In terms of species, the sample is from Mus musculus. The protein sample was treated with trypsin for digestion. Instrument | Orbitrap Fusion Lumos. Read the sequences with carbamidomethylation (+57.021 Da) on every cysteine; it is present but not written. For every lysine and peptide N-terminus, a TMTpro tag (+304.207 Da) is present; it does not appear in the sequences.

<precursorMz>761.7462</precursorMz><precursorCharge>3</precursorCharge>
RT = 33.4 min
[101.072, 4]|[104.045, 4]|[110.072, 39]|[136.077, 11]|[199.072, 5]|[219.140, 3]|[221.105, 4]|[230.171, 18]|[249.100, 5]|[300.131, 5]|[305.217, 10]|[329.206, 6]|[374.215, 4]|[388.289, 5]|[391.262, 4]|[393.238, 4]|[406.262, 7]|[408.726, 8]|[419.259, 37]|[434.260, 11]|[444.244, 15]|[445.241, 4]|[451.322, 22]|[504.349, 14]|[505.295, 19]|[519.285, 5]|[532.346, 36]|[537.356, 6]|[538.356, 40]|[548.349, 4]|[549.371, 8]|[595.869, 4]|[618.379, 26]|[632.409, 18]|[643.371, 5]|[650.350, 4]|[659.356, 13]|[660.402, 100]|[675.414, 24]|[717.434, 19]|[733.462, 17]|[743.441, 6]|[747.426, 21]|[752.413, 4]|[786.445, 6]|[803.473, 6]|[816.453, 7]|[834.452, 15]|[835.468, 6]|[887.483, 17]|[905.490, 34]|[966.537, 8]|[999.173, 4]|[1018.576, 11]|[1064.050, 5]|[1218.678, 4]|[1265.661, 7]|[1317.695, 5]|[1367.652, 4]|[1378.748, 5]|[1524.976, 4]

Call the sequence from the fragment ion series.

The precursor at m/z 761.7462 with charge 3+ has a neutral mass of 2282.217 Da.

For the y series, read from the C-terminus and start from water plus a proton (19.018):
y1 451.322: +432.304 = K(+304.21)
y2 538.356: +87.034 = S
y3 675.414: +137.058 = H
y4 803.473: +128.059 = Q
y5 966.537: +163.064 = Y
y ion 1265.661: +299.124 = a gap (residues unknown)
y ion 1378.748: +113.087 = L/I
Gap from the last y ion to MH+: 904.48 = a gap (residues unknown)

b series, read from the N-terminus, beginning at a proton (1.007):
b1 434.260: +433.253 = E with the terminal +304.21
b2 505.295: +71.035 = A
b3 618.379: +113.084 = L/I
b4 747.426: +129.047 = E
b5 834.452: +87.026 = S
b6 905.490: +71.038 = A
b7 1018.576: +113.086 = L/I
b ion 1317.695: +299.119 = a gap (residues unknown)

These singly charged ions give only part of the sequence: EALESAL[299.119 Da]YQHSK. Leu and Ile weigh the same, so both are written L.

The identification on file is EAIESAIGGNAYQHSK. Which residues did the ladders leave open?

- GGNA: calculated 299.123, observed 299.119
The whole peptide comes to 2282.215 Da, against 2282.217 measured.

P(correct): 99%
Matched peaks:
101.072  imm. Q
110.072  imm. H
136.077  imm. Y
300.131  int GGNA
305.217  whole tag
329.206  y3-H2O^2
393.238  y4-H2O^2
406.262  a1
434.260  b1
451.322  y1
505.295  b2
519.285  y6^2
538.356  y2
618.379  b3
675.414  y3
747.426  b4
786.445  y4-NH3
803.473  y4
816.453  b5-H2O
834.452  b5
887.483  b6-H2O
905.490  b6
966.537  y5
1018.576  b7
1265.661  y9
1317.695  b11
1378.748  y10